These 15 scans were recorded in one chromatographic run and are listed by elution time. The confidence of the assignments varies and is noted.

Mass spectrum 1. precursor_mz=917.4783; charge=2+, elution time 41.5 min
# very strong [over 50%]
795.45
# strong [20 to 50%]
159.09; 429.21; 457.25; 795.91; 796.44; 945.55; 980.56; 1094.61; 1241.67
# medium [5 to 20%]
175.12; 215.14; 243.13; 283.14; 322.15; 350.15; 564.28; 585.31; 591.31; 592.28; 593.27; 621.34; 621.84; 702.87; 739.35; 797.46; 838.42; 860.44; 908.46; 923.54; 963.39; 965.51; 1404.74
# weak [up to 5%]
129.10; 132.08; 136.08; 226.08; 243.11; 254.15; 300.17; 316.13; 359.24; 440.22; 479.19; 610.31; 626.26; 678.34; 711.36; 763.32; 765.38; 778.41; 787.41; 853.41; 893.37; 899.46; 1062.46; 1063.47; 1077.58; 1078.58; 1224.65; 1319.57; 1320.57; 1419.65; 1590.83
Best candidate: IEWYFNGKPIQPANR picked at isotope +1 (prob. 0.99)
Theoretical neutral mass: 1831.9370 Da
Matched intensity: 71%
Peak annotations: [(795.45, "y7"), (457.25, "y4"), (429.21, "b3"), (159.09, "imm(W)"), (795.91, "y13^2+"), (1094.61, "y10"), (980.56, "y9"), (1241.67, "y11"), (908.46, "precursor-17^2+"), (243.13, "b2"), (702.87, "y12^2+"), (592.28, "b4"), (621.34, "y11^2+"), (175.12, "y1"), (585.31, "y5"), (322.15, "internal WY-28"), (350.15, "internal WY"), (1404.74, "y12"), (923.54, "y8"), (564.28, "a4"), (215.14, "a2"), (283.14, "internal PAN"), (860.44, "y14^2+"), (739.35, "b5"), (787.41, "y13-17^2+"), (1224.65, "y11-17"), (778.41, "y7-17"), (300.17, "internal NGK"), (626.26, "internal EWYF"), (1078.58, "y10-17 M+1"), (1077.58, "y10-17"), (316.13, "internal EW"), (136.08, "imm(Y)"), (1590.83, "y13"), (479.19, "internal EWY"), (440.22, "y4-17"), (893.37, "b7-17")]

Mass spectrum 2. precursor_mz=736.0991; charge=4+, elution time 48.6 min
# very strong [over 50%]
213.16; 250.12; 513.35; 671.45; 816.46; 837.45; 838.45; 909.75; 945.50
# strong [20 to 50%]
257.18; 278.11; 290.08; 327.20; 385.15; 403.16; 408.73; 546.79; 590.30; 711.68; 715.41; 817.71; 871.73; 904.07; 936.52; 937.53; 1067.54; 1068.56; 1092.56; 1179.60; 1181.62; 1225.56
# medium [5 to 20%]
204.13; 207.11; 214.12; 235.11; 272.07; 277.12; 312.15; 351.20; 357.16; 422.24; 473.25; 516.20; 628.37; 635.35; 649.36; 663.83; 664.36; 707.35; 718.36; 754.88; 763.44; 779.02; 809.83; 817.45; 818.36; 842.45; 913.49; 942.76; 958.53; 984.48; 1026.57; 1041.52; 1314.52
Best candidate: IVNYDSDVREDGYSFSFETSDPIKR picked at isotope +2 (prob. 0.99)
Theoretical neutral mass: 2938.3621 Da
Matched intensity: 51%
Peak annotations: [(513.35, "y4"), (909.75, "y23^3+"), (213.16, "b2"), (816.46, "y7"), (250.12, "internal NY-28"), (945.50, "y8"), (1092.56, "y9"), (1179.60, "y10"), (715.41, "y6"), (871.73, "y22^3+"), (590.30, "y10^2+"), (278.11, "internal NY"), (327.20, "b3"), (711.68, "y18^3+"), (546.79, "y9^2+"), (408.73, "y7^2+"), (257.18, "y4^2+"), (1225.56, "y21^2+"), (942.76, "y24^3+"), (707.35, "y12^2+"), (214.12, "internal VN"), (277.12, "internal FE"), (207.11, "internal SF-28"), (473.25, "y8^2+"), (628.37, "y5"), (779.02, "y20^3+"), (663.83, "y11^2+"), (235.11, "internal SF")]

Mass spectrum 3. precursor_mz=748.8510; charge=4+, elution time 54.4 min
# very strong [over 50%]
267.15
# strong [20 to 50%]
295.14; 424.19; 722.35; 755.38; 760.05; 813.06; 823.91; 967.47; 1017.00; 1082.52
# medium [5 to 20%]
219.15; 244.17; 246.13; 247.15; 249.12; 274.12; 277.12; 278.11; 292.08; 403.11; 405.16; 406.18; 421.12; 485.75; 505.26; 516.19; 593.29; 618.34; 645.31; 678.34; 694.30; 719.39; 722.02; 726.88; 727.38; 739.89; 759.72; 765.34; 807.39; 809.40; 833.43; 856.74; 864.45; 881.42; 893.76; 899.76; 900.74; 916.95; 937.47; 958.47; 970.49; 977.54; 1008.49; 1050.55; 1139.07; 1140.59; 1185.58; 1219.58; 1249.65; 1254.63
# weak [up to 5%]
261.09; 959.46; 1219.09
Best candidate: FFEMC(cam)LMVTADHGPAVSGAHNTIVC(cam)AR picked at isotope +1 (prob. 0.99)
Theoretical neutral mass: 2990.3660 Da
Matched intensity: 81%
Peak annotations: [(267.15, "a2"), (295.14, "b2"), (967.47, "y19^2+"), (1017.00, "y20^2+"), (424.19, "b3"), (722.35, "y21^3+ M+1"), (1082.52, "y21^2+"), (823.91, "y16^2+"), (755.38, "y15^2+"), (813.06, "y23^3+"), (760.05, "y22^3+ M+1"), (856.74, "y24^3+"), (833.43, "y7"), (405.16, "internal MC(cam)L"), (899.76, "y25^3+"), (722.02, "y21^3+"), (916.95, "y18^2+"), (678.34, "y13^2+"), (759.72, "y22^3+"), (277.12, "internal FE"), (719.39, "y6"), (403.11, "internal EMC(cam)-18"), (881.42, "y17^2+"), (1139.07, "y22^2+"), (485.75, "y8^2+"), (1185.58, "y11"), (274.12, "internal C(cam)L"), (421.12, "internal EMC(cam)"), (645.31, "y19^3+"), (505.26, "y4"), (1219.58, "y23^2+ M+1"), (292.08, "internal MC(cam)"), (246.13, "internal C(cam)L-28"), (593.29, "y11^2+"), (618.34, "y5"), (970.49, "y8"), (727.38, "y14^2+ M+1"), (726.88, "y14^2+"), (406.18, "b3-18"), (249.12, "internal FE-28"), (958.47, "y19-18^2+"), (1008.49, "y20-17^2+"), (1219.09, "y23^2+"), (261.09, "internal EM")]

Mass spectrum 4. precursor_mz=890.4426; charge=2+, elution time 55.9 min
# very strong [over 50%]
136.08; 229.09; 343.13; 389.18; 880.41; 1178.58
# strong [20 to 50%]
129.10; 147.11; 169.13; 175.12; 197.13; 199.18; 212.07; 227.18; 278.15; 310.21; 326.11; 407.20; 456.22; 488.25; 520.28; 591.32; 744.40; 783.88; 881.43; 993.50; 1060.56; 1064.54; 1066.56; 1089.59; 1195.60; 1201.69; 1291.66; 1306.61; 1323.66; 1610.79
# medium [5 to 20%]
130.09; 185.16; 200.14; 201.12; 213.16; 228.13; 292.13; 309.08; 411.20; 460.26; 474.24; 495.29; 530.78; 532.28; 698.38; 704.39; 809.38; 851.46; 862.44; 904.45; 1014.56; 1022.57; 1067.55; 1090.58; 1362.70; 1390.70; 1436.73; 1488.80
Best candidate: NNNLQENTFLAIEMK picked at isotope +1 (prob. 0.99)
Theoretical neutral mass: 1777.8669 Da
Matched intensity: 48%
Peak annotations: [(229.09, "b2"), (343.13, "b3"), (1178.58, "y10-17"), (389.18, "y3-18"), (129.10, "y1-18"), (1195.60, "y10"), (278.15, "y2"), (326.11, "b3-17"), (147.11, "y1"), (881.43, "precursor-17^2+"), (520.28, "y4"), (591.32, "y5"), (212.07, "b2-17"), (407.20, "y3"), (1323.66, "y11"), (1066.56, "y9"), (456.22, "b4"), (1306.61, "y11-17"), (200.14, "internal NL-28"), (130.09, "y1-17"), (704.39, "y6"), (1436.73, "y12"), (851.46, "y7"), (228.13, "internal NL")]

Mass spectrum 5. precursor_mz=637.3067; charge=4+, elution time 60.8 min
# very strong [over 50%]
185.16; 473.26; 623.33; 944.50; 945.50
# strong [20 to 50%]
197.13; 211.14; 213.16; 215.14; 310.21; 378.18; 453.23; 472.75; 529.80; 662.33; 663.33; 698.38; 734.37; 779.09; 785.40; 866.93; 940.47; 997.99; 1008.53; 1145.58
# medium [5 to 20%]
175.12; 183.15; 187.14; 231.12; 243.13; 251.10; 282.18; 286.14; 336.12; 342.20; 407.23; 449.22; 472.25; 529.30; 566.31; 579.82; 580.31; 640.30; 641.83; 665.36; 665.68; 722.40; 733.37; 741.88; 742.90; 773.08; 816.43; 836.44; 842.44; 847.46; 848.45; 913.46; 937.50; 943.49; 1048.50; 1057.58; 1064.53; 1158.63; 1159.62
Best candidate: IGDYTDFYSSIHHATNVGIMFR picked at isotope +2 (prob. 0.99)
Theoretical neutral mass: 2543.1903 Da
Matched intensity: 31%
Peak annotations: [(623.33, "y5"), (785.40, "y14^2+"), (866.93, "y15^2+"), (453.23, "y3"), (698.38, "y12^2+"), (1008.53, "y9"), (997.99, "y17^2+"), (940.47, "y16^2+"), (1145.58, "y10"), (286.14, "b3"), (1048.50, "y18^2+"), (566.31, "y4"), (937.50, "y8"), (733.37, "y13-17^2+"), (641.83, "y11^2+"), (449.22, "internal GIMF"), (741.88, "y13^2+"), (175.12, "y1"), (836.44, "y7"), (336.12, "internal GDY"), (722.40, "y6")]

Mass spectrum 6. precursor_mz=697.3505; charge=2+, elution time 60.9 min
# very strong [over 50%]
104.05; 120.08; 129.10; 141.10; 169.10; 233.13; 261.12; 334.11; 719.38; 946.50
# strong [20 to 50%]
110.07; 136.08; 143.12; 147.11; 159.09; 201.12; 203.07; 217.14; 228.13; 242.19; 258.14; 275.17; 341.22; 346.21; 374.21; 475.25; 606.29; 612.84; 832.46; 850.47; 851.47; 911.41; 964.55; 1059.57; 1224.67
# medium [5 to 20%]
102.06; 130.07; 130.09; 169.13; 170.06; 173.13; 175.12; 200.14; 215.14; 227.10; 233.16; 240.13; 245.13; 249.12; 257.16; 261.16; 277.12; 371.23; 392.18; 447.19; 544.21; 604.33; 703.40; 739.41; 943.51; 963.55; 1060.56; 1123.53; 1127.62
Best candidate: SDMINILMEAQK picked at isotope +1 (prob. 0.99)
Theoretical neutral mass: 1391.6789 Da
Matched intensity: 39%
Peak annotations: [(104.05, "imm(M)"), (334.11, "b3"), (946.50, "y8"), (719.38, "y6"), (129.10, "y1-18"), (606.29, "y5"), (147.11, "y1"), (203.07, "b2"), (275.17, "y2"), (346.21, "y3"), (832.46, "y7"), (258.14, "y2-17"), (475.25, "y4"), (341.22, "internal INI"), (130.09, "y1-17"), (447.19, "b4"), (257.16, "y2-18"), (544.21, "b5-17"), (102.06, "imm(E)")]

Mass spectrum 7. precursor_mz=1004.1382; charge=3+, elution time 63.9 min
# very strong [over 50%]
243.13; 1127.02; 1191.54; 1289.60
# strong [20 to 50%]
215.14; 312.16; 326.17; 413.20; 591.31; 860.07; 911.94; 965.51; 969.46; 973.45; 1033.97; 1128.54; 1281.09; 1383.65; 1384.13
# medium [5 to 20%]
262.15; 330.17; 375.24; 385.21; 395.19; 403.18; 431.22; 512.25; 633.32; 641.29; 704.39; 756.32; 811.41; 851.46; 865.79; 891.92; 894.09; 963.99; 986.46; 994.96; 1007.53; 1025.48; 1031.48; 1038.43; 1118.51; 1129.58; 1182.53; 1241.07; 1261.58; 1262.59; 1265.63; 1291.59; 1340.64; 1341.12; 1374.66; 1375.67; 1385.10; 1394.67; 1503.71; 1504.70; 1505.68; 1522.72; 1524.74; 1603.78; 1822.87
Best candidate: LESTPVEWEDSNVQEHYNFISEISR picked at isotope +2 (prob. 0.99)
Theoretical neutral mass: 3007.3836 Da
Matched intensity: 69%
Peak annotations: [(1289.60, "y21^2+"), (243.13, "b2"), (1127.02, "y18^2+"), (1191.54, "y19^2+"), (215.14, "a2"), (1033.97, "y17^2+"), (413.20, "b4-18"), (326.17, "internal PVE"), (969.46, "y16^2+"), (591.31, "y5"), (1383.65, "y23^2+"), (965.51, "y8"), (911.94, "y15^2+"), (1281.09, "y21-17^2+"), (312.16, "b3-18"), (1265.63, "y10"), (330.17, "b3"), (1522.72, "y12"), (1504.70, "y12-18"), (1394.67, "y11"), (1182.53, "y19-18^2+"), (704.39, "y6"), (1241.07, "y20^2+"), (756.32, "internal PVEWED"), (385.21, "internal STPV"), (1025.48, "y17-17^2+"), (851.46, "y7"), (1505.68, "y12-17"), (262.15, "y2"), (375.24, "y3"), (431.22, "b4"), (1603.78, "y13-18"), (633.32, "y10^2+"), (1118.51, "y18-17^2+"), (811.41, "y13^2+"), (512.25, "internal PVEW"), (641.29, "internal PVEWE"), (1822.87, "y15")]

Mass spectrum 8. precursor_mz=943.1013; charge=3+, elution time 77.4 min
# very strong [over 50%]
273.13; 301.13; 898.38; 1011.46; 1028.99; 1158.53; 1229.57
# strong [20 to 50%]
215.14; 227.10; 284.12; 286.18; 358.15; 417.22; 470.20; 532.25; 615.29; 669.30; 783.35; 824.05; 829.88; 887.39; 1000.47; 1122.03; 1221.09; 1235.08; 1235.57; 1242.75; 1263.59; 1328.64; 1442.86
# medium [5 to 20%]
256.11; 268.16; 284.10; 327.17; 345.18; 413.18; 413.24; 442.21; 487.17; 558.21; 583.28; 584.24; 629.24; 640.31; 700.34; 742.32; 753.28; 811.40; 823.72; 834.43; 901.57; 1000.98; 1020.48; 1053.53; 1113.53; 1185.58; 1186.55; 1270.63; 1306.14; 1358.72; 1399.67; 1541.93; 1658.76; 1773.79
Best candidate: NWGPEWGLLDGSDAVAFIDNHDNQR picked at isotope +1 (prob. 0.99)
Theoretical neutral mass: 2825.2794 Da
Matched intensity: 73%
Peak annotations: [(273.13, "a2"), (1229.57, "y10"), (1028.99, "y19^2+"), (301.13, "b2"), (1158.53, "y9"), (898.38, "y7"), (1011.46, "y8"), (783.35, "y6"), (829.88, "y15^2+"), (1235.57, "y22^2+ M+1"), (887.39, "y16^2+"), (417.22, "y3"), (1122.03, "y20^2+"), (1263.59, "y23^2+"), (358.15, "b3"), (227.10, "internal PE"), (470.20, "internal WGPE"), (824.05, "y22^3+ M+1"), (1235.08, "y22^2+"), (284.12, "internal GPE"), (669.30, "y5"), (532.25, "y4"), (1328.64, "y11"), (615.29, "y10^2+"), (1000.47, "y18^2+"), (284.10, "b2-17"), (1399.67, "y12"), (700.34, "y12^2+"), (1658.76, "y15"), (1020.48, "y19-17^2+"), (413.18, "internal PEW"), (1773.79, "y16"), (1186.55, "y21^2+"), (823.72, "y22^3+"), (584.24, "b5"), (1113.53, "y20-17^2+"), (583.28, "internal PEWGL")]

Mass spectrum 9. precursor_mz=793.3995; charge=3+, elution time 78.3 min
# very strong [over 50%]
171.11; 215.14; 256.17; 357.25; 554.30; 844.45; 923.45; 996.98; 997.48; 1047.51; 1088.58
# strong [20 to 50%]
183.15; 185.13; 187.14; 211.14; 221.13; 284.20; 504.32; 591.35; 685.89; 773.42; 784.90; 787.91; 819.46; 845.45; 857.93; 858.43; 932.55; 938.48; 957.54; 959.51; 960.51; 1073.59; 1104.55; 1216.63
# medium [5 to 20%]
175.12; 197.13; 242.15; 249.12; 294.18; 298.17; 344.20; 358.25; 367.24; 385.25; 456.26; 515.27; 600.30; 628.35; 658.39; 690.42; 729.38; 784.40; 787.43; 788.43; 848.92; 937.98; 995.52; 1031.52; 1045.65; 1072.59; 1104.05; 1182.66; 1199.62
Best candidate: GILTFMEQC(cam)DHIIEVSFPIK picked at isotope +1 (prob. 0.99)
Theoretical neutral mass: 2376.1858 Da
Matched intensity: 42%
Peak annotations: [(357.25, "y3"), (997.48, "y16^2+ M+1"), (923.45, "y15^2+"), (996.98, "y16^2+"), (171.11, "b2"), (1047.51, "y17^2+"), (858.43, "y14^2+ M+1"), (857.93, "y14^2+"), (284.20, "b3"), (932.55, "y8"), (1104.55, "y18^2+ M+1"), (591.35, "y5"), (784.90, "y13-17^2+"), (504.32, "y4"), (819.46, "y7"), (385.25, "b4"), (1104.05, "y18^2+"), (690.42, "y6"), (848.92, "y14-18^2+"), (367.24, "b4-18"), (784.40, "y13-18^2+"), (729.38, "y12^2+")]

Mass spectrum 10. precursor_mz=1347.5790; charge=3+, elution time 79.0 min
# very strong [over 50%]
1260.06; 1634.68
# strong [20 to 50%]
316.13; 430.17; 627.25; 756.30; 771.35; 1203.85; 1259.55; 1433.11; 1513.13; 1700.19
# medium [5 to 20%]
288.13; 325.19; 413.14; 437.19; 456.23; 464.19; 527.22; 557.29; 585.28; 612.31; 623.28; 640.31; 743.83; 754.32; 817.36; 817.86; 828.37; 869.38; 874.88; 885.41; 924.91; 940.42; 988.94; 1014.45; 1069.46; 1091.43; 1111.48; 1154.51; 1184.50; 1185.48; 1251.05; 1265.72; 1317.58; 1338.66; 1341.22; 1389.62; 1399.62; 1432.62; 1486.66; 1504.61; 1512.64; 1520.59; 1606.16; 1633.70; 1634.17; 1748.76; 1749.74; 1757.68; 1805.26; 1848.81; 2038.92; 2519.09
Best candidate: WENPLMGWC(cam)SSGDPLSN(deam)MQVDFSSKDEAIEYC(cam)ER picked at isotope +2 (prob. 0.45); alternatively WENPLMGWC(cam)SSGDPLSNMQ(deam)VDFSSKDEAIEYC(cam)ER picked at isotope +2 (prob. 0.40)
Peak annotations (top candidate): [(1260.06, "y21^2+"), (1634.68, "y28^2+"), (1513.13, "y26^2+"), (1203.85, "y31^3+"), (316.13, "b2"), (1700.19, "y29^2+"), (1433.11, "y25^2+"), (430.17, "b3"), (756.30, "y5"), (771.35, "b6"), (627.25, "y4"), (325.19, "internal NPL"), (640.31, "b5"), (1606.16, "y27^2+"), (1069.46, "y8"), (1184.50, "y9"), (1805.26, "y31^2+"), (940.42, "y7"), (1748.76, "y14"), (612.31, "a5"), (1633.70, "y13"), (1389.62, "y24^2+"), (874.88, "y14^2+"), (869.38, "y6"), (817.86, "y13^2+ M+1"), (527.22, "b4"), (1014.45, "b8"), (464.19, "y3"), (1486.66, "y12"), (817.36, "y13^2+"), (754.32, "b6-17"), (413.14, "b3-17"), (623.28, "b5-17"), (1504.61, "y26-17^2+"), (828.37, "b7"), (2519.09, "y21"), (1111.48, "y18^2+"), (1341.22, "precursor-17^3+"), (1317.58, "y22^2+"), (1399.62, "y11"), (585.28, "internal PLMGW"), (456.23, "internal NPLM"), (288.13, "a2"), (743.83, "y12^2+"), (1520.59, "b13"), (1251.05, "y21-18^2+")]

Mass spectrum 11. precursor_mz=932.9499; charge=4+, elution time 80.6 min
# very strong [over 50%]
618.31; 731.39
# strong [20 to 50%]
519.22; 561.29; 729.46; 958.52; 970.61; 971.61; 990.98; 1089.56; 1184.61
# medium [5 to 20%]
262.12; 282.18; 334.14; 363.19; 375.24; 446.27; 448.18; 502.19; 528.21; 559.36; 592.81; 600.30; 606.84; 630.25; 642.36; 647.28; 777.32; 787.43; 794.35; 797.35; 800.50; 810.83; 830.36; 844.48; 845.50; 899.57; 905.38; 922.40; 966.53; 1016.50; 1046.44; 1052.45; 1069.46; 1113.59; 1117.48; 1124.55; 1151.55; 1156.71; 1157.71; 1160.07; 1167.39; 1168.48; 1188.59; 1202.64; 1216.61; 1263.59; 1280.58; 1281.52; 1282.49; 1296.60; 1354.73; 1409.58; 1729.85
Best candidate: DAFNAQFQFVQLASESSKPSNNDLMNLLGPTSEK picked at isotope +1 (prob. 0.95)
Theoretical neutral mass: 3726.7836 Da
Matched intensity: 60%
Peak annotations: [(618.31, "y6"), (731.39, "y7"), (990.98, "b18-18^2+"), (958.52, "y9"), (1089.56, "y10"), (561.29, "y5"), (519.22, "b5"), (1124.55, "y21^2+"), (844.48, "y8"), (1160.07, "y22^2+"), (1069.46, "b9"), (334.14, "b3"), (1151.55, "y22-17^2+"), (647.28, "b6"), (528.21, "internal PSNND"), (1729.85, "y16"), (794.35, "b7"), (363.19, "y3"), (1052.45, "b9-17"), (922.40, "b8"), (1016.50, "y19^2+"), (1216.61, "y23^2+"), (448.18, "b4"), (262.12, "internal FN"), (905.38, "b8-17"), (630.25, "b6-17"), (777.32, "b7-17"), (1296.60, "b11"), (1202.64, "y11"), (502.19, "b5-17"), (600.30, "y6-18"), (1263.59, "b23^2+")]

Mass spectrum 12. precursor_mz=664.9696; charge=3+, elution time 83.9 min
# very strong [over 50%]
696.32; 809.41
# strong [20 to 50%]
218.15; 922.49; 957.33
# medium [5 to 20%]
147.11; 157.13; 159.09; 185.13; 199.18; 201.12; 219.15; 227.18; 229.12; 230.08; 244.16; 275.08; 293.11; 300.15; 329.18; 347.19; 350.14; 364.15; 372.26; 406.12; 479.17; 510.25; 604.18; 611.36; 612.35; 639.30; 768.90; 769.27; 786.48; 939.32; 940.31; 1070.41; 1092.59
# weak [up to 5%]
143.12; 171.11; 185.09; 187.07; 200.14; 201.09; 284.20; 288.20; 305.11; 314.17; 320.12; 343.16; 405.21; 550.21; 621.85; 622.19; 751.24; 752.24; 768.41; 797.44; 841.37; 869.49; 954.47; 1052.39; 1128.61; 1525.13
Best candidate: NC(cam)MSEFMGLILGEYEAK picked at isotope +1 (prob. 0.99)
Theoretical neutral mass: 1990.8839 Da
Matched intensity: 76%
Peak annotations: [(696.32, "y6"), (809.41, "y7"), (922.49, "y8"), (218.15, "y2"), (957.33, "b8"), (510.25, "y4"), (199.18, "internal LI-28"), (275.08, "b2"), (293.11, "internal EY"), (940.31, "b8-17"), (769.27, "b6"), (147.11, "y1"), (350.14, "internal GEY"), (1070.41, "b9"), (300.15, "internal LGE"), (201.12, "y2-17"), (329.18, "y3-18"), (227.18, "internal LI"), (1092.59, "y10"), (639.30, "y5"), (406.12, "b3"), (604.18, "b5-18"), (939.32, "b8-18"), (364.15, "internal SEF"), (347.19, "y3"), (752.24, "b6-17"), (1052.39, "b9-18"), (284.20, "internal GLI"), (405.21, "y7^2+"), (622.19, "b5"), (143.12, "internal GL-28"), (201.09, "internal EA"), (200.14, "y2-18"), (751.24, "b6-18"), (187.07, "internal GE"), (171.11, "internal GL")]

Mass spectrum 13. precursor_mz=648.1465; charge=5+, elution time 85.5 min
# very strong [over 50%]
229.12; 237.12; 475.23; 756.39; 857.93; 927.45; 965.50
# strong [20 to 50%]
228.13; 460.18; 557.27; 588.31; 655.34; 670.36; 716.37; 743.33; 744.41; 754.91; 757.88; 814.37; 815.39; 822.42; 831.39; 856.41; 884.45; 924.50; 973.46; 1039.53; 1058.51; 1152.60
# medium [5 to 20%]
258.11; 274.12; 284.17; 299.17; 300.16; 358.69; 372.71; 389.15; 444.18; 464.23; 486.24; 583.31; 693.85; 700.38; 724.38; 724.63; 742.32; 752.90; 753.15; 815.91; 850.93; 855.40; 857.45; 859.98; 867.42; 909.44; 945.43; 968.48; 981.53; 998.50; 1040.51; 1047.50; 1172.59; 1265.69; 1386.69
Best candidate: IDLGGDFEHVILALLKDPLEYQTEELHK picked at isotope +1 (prob. 0.90)
Theoretical neutral mass: 3234.6812 Da
Matched intensity: 23%
Peak annotations: [(229.12, "b2"), (756.39, "y6"), (965.50, "y25^3+"), (228.13, "internal LGG"), (884.45, "y7"), (655.34, "y5"), (867.42, "y7-17"), (284.17, "y2"), (1047.50, "y8"), (693.85, "y11^2+"), (1386.69, "y11")]

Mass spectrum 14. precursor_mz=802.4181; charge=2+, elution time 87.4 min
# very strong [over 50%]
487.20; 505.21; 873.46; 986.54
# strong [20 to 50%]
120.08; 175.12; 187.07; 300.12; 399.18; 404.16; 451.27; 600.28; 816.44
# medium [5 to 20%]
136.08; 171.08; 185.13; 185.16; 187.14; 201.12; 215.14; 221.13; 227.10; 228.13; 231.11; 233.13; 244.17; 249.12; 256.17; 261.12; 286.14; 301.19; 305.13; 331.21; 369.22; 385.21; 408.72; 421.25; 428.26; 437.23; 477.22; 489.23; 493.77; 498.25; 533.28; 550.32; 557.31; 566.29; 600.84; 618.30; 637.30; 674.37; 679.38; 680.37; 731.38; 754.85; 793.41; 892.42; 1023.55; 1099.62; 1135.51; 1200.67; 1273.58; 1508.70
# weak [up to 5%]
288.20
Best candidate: C(pyrocam)IFTLLGHLDYIR (prob. 0.75)
Peak annotations: [(873.46, "y7"), (487.20, "b4-18"), (986.54, "y8"), (505.21, "b4"), (120.08, "imm(F)"), (600.28, "b5-18"), (175.12, "y1"), (451.27, "y3"), (404.16, "b3"), (816.44, "y6"), (1099.62, "y9"), (679.38, "y5"), (600.84, "y10^2+"), (566.29, "y4"), (1200.67, "y10"), (493.77, "y8^2+"), (408.72, "y6^2+"), (550.32, "y9^2+"), (231.11, "internal FT-18"), (618.30, "b5"), (437.23, "y7^2+"), (136.08, "imm(Y)"), (249.12, "internal FT"), (793.41, "precursor-18^2+"), (674.37, "y11^2+"), (477.22, "a4"), (215.14, "internal TL"), (187.14, "internal TL-28"), (221.13, "internal FT-28"), (731.38, "b6"), (288.20, "y2")]

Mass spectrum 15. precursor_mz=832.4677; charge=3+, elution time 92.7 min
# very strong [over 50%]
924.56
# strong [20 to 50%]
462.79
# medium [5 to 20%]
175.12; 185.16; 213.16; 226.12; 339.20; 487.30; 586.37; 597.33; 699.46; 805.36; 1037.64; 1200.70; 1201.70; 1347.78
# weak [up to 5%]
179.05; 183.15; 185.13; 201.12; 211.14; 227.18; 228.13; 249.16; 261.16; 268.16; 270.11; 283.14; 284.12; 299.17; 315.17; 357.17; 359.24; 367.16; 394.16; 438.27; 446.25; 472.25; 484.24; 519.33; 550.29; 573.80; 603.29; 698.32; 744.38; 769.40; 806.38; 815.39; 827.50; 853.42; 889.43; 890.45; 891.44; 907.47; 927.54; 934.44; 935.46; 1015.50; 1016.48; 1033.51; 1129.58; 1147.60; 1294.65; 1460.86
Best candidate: VLSSYPADTVLFYIPQLVQALR picked at isotope +2 (prob. 0.99)
Theoretical neutral mass: 2492.3679 Da
Matched intensity: 77%
Peak annotations: [(924.56, "y8"), (462.79, "y8^2+"), (185.16, "a2"), (226.12, "internal PQ"), (213.16, "b2"), (699.46, "y6"), (175.12, "y1"), (586.37, "y5"), (1037.64, "y9"), (1201.70, "y10 M+1"), (1200.70, "y10"), (339.20, "internal IPQ"), (597.33, "internal PADTVL"), (1347.78, "y11"), (487.30, "y4"), (827.50, "y7"), (1033.51, "b10"), (201.12, "internal LS"), (550.29, "b5"), (211.14, "internal IP"), (284.12, "internal PAD"), (1015.50, "b10-18"), (484.24, "internal PADTV"), (183.15, "internal IP-28"), (185.13, "internal AL"), (359.24, "y3"), (261.16, "internal LF"), (228.13, "internal VQ"), (438.27, "internal PQLV"), (299.17, "internal VQA"), (934.44, "b9"), (1460.86, "y12"), (519.33, "y9^2+"), (815.39, "b8-18")]

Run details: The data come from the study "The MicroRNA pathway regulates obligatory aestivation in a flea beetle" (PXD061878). The sample was taken from Psylliodes chrysocephalus. Sample conditions: material: whole body, adult females (pool of 4). The peptides result from digestion with trypsin. Which instrument and fragmentation? Q Exactive and HCD.